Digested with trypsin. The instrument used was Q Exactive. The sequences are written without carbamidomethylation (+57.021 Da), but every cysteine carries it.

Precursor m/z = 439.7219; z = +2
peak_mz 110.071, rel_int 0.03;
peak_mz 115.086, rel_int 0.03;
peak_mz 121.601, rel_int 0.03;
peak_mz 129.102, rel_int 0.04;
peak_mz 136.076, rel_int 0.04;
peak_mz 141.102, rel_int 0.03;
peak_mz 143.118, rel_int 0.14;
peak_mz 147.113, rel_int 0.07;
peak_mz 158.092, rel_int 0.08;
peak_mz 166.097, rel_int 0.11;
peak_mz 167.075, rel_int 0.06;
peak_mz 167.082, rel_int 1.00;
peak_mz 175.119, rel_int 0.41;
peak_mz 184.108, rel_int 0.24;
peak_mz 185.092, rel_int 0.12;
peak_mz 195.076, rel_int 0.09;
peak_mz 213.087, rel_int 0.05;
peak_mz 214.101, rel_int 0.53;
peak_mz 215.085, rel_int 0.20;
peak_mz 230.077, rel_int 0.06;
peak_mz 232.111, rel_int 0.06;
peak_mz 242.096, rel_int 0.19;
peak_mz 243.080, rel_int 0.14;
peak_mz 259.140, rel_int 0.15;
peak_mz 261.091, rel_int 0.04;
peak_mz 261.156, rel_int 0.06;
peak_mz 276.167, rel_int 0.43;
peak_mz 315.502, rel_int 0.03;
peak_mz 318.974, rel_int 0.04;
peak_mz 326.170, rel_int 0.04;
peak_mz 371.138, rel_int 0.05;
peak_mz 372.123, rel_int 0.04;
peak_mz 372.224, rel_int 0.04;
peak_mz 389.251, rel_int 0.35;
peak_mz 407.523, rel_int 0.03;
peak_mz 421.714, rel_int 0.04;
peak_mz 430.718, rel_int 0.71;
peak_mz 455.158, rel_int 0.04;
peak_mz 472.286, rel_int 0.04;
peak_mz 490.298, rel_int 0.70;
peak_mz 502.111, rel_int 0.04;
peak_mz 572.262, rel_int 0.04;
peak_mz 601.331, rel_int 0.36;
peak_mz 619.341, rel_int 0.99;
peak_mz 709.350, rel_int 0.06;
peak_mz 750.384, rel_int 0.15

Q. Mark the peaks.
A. 175.119 y1 +R; 276.167 y2 +T; 389.251 y3 +L; 490.298 y4 +T; 619.341 y5 +E; 750.384 y6 +M; 158.092 y1-NH3; 259.140 y2-NH3; 372.224 y3-NH3; 472.286 y4-H2O; 601.331 y5-H2O; 242.096 b2-H2O; 243.080 b2-NH3; 371.138 b3-H2O; 372.123 b3-NH3; 232.111 a2; 430.718 precursor-H2O(2+); 261.091 internal ME

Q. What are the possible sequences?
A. QMETLTR
Chance of being right: 99%
Other contenders: none close

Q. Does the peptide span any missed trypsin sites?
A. Count: 0.

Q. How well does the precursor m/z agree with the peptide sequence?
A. The mass error is -4.0 ppm, as the calculated m/z is 439.7237.

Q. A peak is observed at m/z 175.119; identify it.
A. m/z 175.119 represents y1, namely the last residue (R), charge 1+.